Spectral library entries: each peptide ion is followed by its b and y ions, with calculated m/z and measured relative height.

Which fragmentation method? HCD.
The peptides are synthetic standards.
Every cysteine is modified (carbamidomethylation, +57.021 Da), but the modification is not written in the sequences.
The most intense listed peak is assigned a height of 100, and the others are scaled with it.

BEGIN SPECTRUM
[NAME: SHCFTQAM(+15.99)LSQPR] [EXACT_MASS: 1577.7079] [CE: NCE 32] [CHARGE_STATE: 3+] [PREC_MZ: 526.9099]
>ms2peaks
mz:175.12; int:8.0; annotation:y1
mz:225.10; int:33.0; annotation:b2
mz:244.13; int:2.0; annotation:y4 2+
mz:272.17; int:28.0; annotation:y2
mz:300.68; int:2.0; annotation:y5 2+
mz:317.13; int:6.0; annotation:b5 2+
mz:374.19; int:5.0; annotation:y6 2+
mz:381.16; int:7.0; annotation:b6 2+
mz:385.13; int:15.0; annotation:b3
mz:400.23; int:16.0; annotation:y3
mz:409.71; int:3.0; annotation:y7 2+
mz:416.67; int:14.0; annotation:b7 2+
mz:487.26; int:100.0; annotation:y4
mz:490.19; int:3.0; annotation:b8 2+
mz:532.20; int:11.0; annotation:b4
mz:590.25; int:1.0; annotation:b10 2+
mz:600.35; int:99.0; annotation:y5
mz:633.24; int:13.0; annotation:b5
mz:747.38; int:30.0; annotation:y6
mz:761.30; int:19.0; annotation:b6
mz:818.42; int:18.0; annotation:y7
mz:832.34; int:27.0; annotation:b7
mz:979.38; int:8.0; annotation:b8
END SPECTRUM

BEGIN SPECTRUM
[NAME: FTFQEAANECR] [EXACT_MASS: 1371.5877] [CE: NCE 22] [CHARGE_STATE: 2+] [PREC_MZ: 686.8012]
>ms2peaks
mz:175.12; int:10.6; annotation:y1
mz:249.12; int:45.8; annotation:b2
mz:335.15; int:19.2; annotation:y2
mz:396.19; int:5.3; annotation:b3
mz:464.19; int:16.0; annotation:y3
mz:489.21; int:11.7; annotation:y8 2+
mz:524.25; int:23.4; annotation:b4
mz:562.74; int:92.5; annotation:y9 2+
mz:578.24; int:42.6; annotation:y4
mz:613.27; int:12.8; annotation:y10 2+
mz:649.27; int:64.9; annotation:y5
mz:653.29; int:30.9; annotation:b5
mz:720.31; int:100.0; annotation:y6
mz:724.33; int:19.2; annotation:b6
mz:795.37; int:10.6; annotation:b7
mz:849.35; int:80.9; annotation:y7
mz:977.41; int:45.8; annotation:y8
mz:1038.45; int:7.4; annotation:b9
mz:1124.48; int:42.6; annotation:y9
mz:1225.53; int:6.4; annotation:y10
END SPECTRUM

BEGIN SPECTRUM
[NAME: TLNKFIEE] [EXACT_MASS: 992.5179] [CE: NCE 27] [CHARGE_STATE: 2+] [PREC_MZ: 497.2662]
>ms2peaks
mz:148.06; int:35.0; annotation:y1
mz:215.14; int:44.0; annotation:b2
mz:277.10; int:11.0; annotation:y2
mz:329.18; int:3.0; annotation:b3
mz:423.74; int:2.0; annotation:b7 2+
mz:446.74; int:3.0; annotation:y7 2+
mz:457.28; int:7.0; annotation:b4
mz:537.26; int:4.0; annotation:y4
mz:604.35; int:19.0; annotation:b5
mz:665.35; int:10.0; annotation:y5
mz:717.43; int:27.0; annotation:b6
mz:779.39; int:100.0; annotation:y6
mz:846.47; int:15.0; annotation:b7
mz:892.48; int:7.0; annotation:y7
END SPECTRUM

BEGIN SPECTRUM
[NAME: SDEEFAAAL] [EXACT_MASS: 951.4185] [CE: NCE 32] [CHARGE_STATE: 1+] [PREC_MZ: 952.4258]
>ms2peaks
mz:203.07; int:53.0; annotation:b2
mz:203.14; int:19.0; annotation:y2
mz:332.11; int:81.0; annotation:b3
mz:461.15; int:100.0; annotation:b4
mz:608.22; int:27.0; annotation:b5
mz:679.26; int:54.0; annotation:b6
mz:750.29; int:36.0; annotation:b7
END SPECTRUM

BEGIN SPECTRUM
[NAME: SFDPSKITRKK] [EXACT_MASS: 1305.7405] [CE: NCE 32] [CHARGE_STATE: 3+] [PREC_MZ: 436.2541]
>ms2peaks
mz:147.11; int:13.0; annotation:y1
mz:235.11; int:20.0; annotation:b2
mz:275.21; int:3.0; annotation:y2
mz:350.13; int:5.0; annotation:b3
mz:387.27; int:8.0; annotation:y6 2+
mz:430.79; int:18.0; annotation:y7 2+
mz:479.31; int:100.0; annotation:y8 2+
mz:532.36; int:21.0; annotation:y4
mz:536.83; int:27.0; annotation:y9 2+
mz:580.82; int:2.0; annotation:b10 2+
mz:610.36; int:9.0; annotation:y10 2+
mz:645.44; int:35.0; annotation:y5
mz:773.54; int:16.0; annotation:y6
mz:860.57; int:25.0; annotation:y7
mz:957.62; int:2.0; annotation:y8
END SPECTRUM

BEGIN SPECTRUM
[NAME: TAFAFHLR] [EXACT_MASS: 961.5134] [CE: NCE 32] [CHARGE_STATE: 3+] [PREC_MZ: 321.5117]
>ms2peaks
mz:173.09; int:13.0; annotation:b2
mz:175.12; int:55.0; annotation:y1
mz:213.13; int:59.0; annotation:y3 2+
mz:286.67; int:26.0; annotation:y4 2+
mz:288.20; int:45.0; annotation:y2
mz:322.19; int:22.0; annotation:y5 2+
mz:338.17; int:8.0; annotation:b6 2+
mz:395.72; int:4.0; annotation:y6 2+
mz:425.26; int:80.0; annotation:y3
mz:572.33; int:89.0; annotation:y4
mz:643.37; int:100.0; annotation:y5
mz:790.44; int:8.0; annotation:y6
END SPECTRUM

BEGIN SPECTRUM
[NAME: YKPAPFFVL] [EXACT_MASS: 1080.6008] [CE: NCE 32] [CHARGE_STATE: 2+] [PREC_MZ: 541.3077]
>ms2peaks
mz:132.10; int:62.0; annotation:y1
mz:231.17; int:62.0; annotation:y2
mz:279.16; int:5.0; annotation:b5 2+
mz:292.17; int:30.0; annotation:b2
mz:352.69; int:11.0; annotation:b6 2+
mz:378.24; int:4.0; annotation:y3
mz:389.22; int:2.0; annotation:b3
mz:426.23; int:10.0; annotation:b7 2+
mz:460.26; int:7.0; annotation:b4
mz:557.31; int:5.0; annotation:b5
mz:622.36; int:18.0; annotation:y5
mz:704.38; int:74.0; annotation:b6
mz:790.45; int:11.0; annotation:y7
mz:851.45; int:100.0; annotation:b7
mz:918.54; int:3.0; annotation:y8
mz:950.51; int:15.0; annotation:b8
END SPECTRUM

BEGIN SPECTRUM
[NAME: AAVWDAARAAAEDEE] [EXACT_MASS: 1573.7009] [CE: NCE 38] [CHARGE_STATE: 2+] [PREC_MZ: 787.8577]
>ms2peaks
mz:143.08; int:85.3; annotation:b2
mz:148.06; int:81.1; annotation:y1
mz:242.15; int:53.7; annotation:b3
mz:277.10; int:10.5; annotation:y2
mz:392.13; int:12.6; annotation:y3
mz:428.23; int:20.0; annotation:b4
mz:543.26; int:14.7; annotation:b5
mz:614.29; int:16.8; annotation:b6
mz:685.33; int:27.4; annotation:b7
mz:841.43; int:47.4; annotation:b8
mz:890.39; int:22.1; annotation:y8
mz:912.47; int:26.3; annotation:b9
mz:961.42; int:37.9; annotation:y9
mz:983.51; int:41.1; annotation:b10
mz:1032.46; int:91.6; annotation:y10
mz:1054.54; int:29.5; annotation:b11
mz:1147.49; int:100.0; annotation:y11
mz:1183.59; int:29.5; annotation:b12
mz:1298.61; int:44.2; annotation:b13
mz:1333.57; int:82.1; annotation:y12
mz:1432.63; int:10.5; annotation:y13
END SPECTRUM

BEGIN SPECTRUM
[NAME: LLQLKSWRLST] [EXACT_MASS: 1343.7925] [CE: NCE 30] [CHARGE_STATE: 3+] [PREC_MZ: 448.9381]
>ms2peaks
mz:120.07; int:16.7; annotation:y1
mz:207.10; int:4.5; annotation:y2
mz:227.18; int:18.2; annotation:b2
mz:355.23; int:13.6; annotation:b3
mz:439.25; int:21.2; annotation:y7 2+
mz:476.28; int:12.1; annotation:y4
mz:495.79; int:19.7; annotation:y8 2+
mz:513.32; int:4.5; annotation:b8 2+
mz:559.82; int:37.9; annotation:y9 2+
mz:613.37; int:4.5; annotation:b10 2+
mz:616.36; int:100.0; annotation:y10 2+
mz:662.36; int:22.7; annotation:y5
mz:749.39; int:86.4; annotation:y6
mz:877.49; int:56.1; annotation:y7
mz:990.57; int:30.3; annotation:y8
END SPECTRUM

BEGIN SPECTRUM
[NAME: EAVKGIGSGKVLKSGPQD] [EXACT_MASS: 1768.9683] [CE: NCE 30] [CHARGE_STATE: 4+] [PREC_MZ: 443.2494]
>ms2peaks
mz:134.04; int:84.6; annotation:y1
mz:201.09; int:100.0; annotation:b2
mz:243.14; int:1.5; annotation:b5 2+
mz:262.10; int:6.2; annotation:y2
mz:300.16; int:7.7; annotation:b3
mz:359.16; int:18.5; annotation:y3
mz:416.18; int:6.2; annotation:y4
mz:422.23; int:1.5; annotation:y8 2+
mz:428.25; int:4.6; annotation:b4
mz:429.24; int:16.9; annotation:y13 3+
mz:452.27; int:1.5; annotation:b14 3+
mz:464.27; int:6.2; annotation:b10 2+
mz:471.28; int:9.2; annotation:b15 3+
mz:485.27; int:38.5; annotation:b5
mz:486.28; int:12.3; annotation:y9 2+
mz:490.95; int:15.4; annotation:y15 3+
mz:503.21; int:9.2; annotation:y5
mz:503.63; int:7.7; annotation:b16 3+
mz:513.80; int:9.2; annotation:b11 2+
mz:514.79; int:6.2; annotation:y10 2+
mz:523.97; int:23.1; annotation:y16 3+
mz:546.32; int:6.2; annotation:b17 3+
mz:547.65; int:6.2; annotation:y17 3+
mz:558.31; int:7.7; annotation:y11 2+
mz:570.34; int:15.4; annotation:b12 2+
mz:586.82; int:41.5; annotation:y12 2+
mz:598.36; int:13.8; annotation:b6
mz:631.30; int:24.6; annotation:y6
mz:643.36; int:4.6; annotation:y13 2+
mz:655.38; int:9.2; annotation:b7
mz:671.87; int:64.6; annotation:y14 2+
mz:706.42; int:3.1; annotation:b15 2+
mz:735.92; int:21.5; annotation:y15 2+
mz:744.39; int:36.9; annotation:y7
mz:799.43; int:3.1; annotation:b9
mz:843.46; int:20.0; annotation:y8
mz:927.53; int:3.1; annotation:b10
mz:1028.57; int:1.5; annotation:y10
END SPECTRUM

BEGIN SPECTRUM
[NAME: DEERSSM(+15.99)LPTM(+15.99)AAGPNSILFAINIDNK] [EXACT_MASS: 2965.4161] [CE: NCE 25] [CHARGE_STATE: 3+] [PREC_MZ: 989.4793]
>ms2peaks
mz:261.16; int:20.0; annotation:y2
mz:376.18; int:20.0; annotation:y3
mz:489.27; int:6.7; annotation:y4
mz:603.31; int:53.3; annotation:y5
mz:655.27; int:20.0; annotation:b11 2+
mz:690.79; int:26.7; annotation:b12 2+
mz:716.39; int:26.7; annotation:y6
mz:726.31; int:20.0; annotation:b13 2+
mz:729.90; int:33.3; annotation:y13 2+
mz:754.82; int:13.3; annotation:b14 2+
mz:758.41; int:20.0; annotation:y14 2+
mz:787.43; int:53.3; annotation:y7
mz:793.93; int:6.7; annotation:y15 2+
mz:851.32; int:20.0; annotation:b7
mz:903.89; int:20.0; annotation:b17 2+
mz:934.50; int:60.0; annotation:y8
mz:960.43; int:20.0; annotation:b18 2+
mz:964.40; int:100.0; annotation:b8
mz:1002.02; int:26.7; annotation:y19 2+
mz:1016.97; int:13.3; annotation:b19 2+
mz:1047.58; int:80.0; annotation:y9
mz:1058.56; int:13.3; annotation:y20 2+
mz:1090.50; int:6.7; annotation:b20 2+
mz:1126.02; int:13.3; annotation:b21 2+
mz:1132.08; int:6.7; annotation:y21 2+
mz:1160.67; int:20.0; annotation:y10
mz:1182.56; int:13.3; annotation:b22 2+
mz:1361.68; int:6.7; annotation:y25 2+
mz:1380.58; int:13.3; annotation:b12
mz:1451.61; int:40.0; annotation:b13
mz:1458.80; int:20.0; annotation:y13
mz:1508.64; int:26.7; annotation:b14
mz:1515.82; int:33.3; annotation:y14
END SPECTRUM

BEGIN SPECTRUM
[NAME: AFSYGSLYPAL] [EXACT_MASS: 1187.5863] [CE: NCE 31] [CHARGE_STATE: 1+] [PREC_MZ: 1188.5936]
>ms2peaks
mz:203.14; int:8.0; annotation:y2
mz:219.11; int:8.0; annotation:b2
mz:300.19; int:100.0; annotation:y3
mz:306.14; int:13.0; annotation:b3
mz:463.26; int:59.0; annotation:y4
mz:469.21; int:8.0; annotation:b4
mz:526.23; int:15.0; annotation:b5
mz:613.26; int:12.0; annotation:b6
mz:726.35; int:12.0; annotation:b7
mz:889.41; int:7.0; annotation:b8
END SPECTRUM

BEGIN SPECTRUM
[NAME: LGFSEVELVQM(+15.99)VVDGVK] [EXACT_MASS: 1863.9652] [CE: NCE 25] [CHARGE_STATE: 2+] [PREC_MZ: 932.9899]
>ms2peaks
mz:147.11; int:27.0; annotation:y1
mz:171.11; int:2.0; annotation:b2
mz:246.18; int:3.0; annotation:y2
mz:303.20; int:29.0; annotation:y3
mz:318.18; int:8.0; annotation:b3
mz:405.21; int:7.0; annotation:b4
mz:418.23; int:35.0; annotation:y4
mz:517.30; int:24.0; annotation:y5
mz:534.26; int:22.0; annotation:b5
mz:616.37; int:13.0; annotation:y6
mz:633.32; int:32.0; annotation:b6
mz:666.37; int:3.0; annotation:y12 2+
mz:762.37; int:37.0; annotation:b7
mz:763.40; int:29.0; annotation:y7
mz:774.40; int:5.0; annotation:y14 2+
mz:847.94; int:4.0; annotation:y15 2+
mz:875.45; int:44.0; annotation:b8
mz:876.45; int:11.0; annotation:y16 2+
mz:891.46; int:85.0; annotation:y8
mz:974.52; int:41.0; annotation:b9
mz:990.53; int:81.0; annotation:y9
mz:1102.58; int:10.0; annotation:b10
mz:1103.61; int:68.0; annotation:y10
mz:1232.66; int:100.0; annotation:y11
mz:1249.61; int:8.0; annotation:b11
mz:1331.72; int:50.0; annotation:y12
mz:1348.68; int:15.0; annotation:b12
mz:1447.75; int:13.0; annotation:b13
mz:1460.77; int:16.0; annotation:y13
mz:1547.80; int:10.0; annotation:y14
mz:1562.78; int:7.0; annotation:b14
mz:1619.80; int:3.0; annotation:b15
mz:1718.87; int:11.0; annotation:b16
END SPECTRUM

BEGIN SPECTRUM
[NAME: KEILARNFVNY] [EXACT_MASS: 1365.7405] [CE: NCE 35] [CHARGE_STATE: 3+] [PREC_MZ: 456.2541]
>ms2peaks
mz:182.08; int:95.0; annotation:y1
mz:258.14; int:10.0; annotation:b2
mz:296.12; int:16.0; annotation:y2
mz:356.23; int:8.0; annotation:b6 2+
mz:371.23; int:21.0; annotation:b3
mz:413.25; int:94.0; annotation:b7 2+
mz:484.31; int:6.0; annotation:b4
mz:486.78; int:100.0; annotation:b8 2+
mz:536.32; int:15.0; annotation:b9 2+
mz:593.34; int:10.0; annotation:b10 2+
mz:711.45; int:3.0; annotation:b6
mz:825.49; int:10.0; annotation:b7
mz:972.56; int:11.0; annotation:b8
mz:1071.63; int:3.0; annotation:b9
END SPECTRUM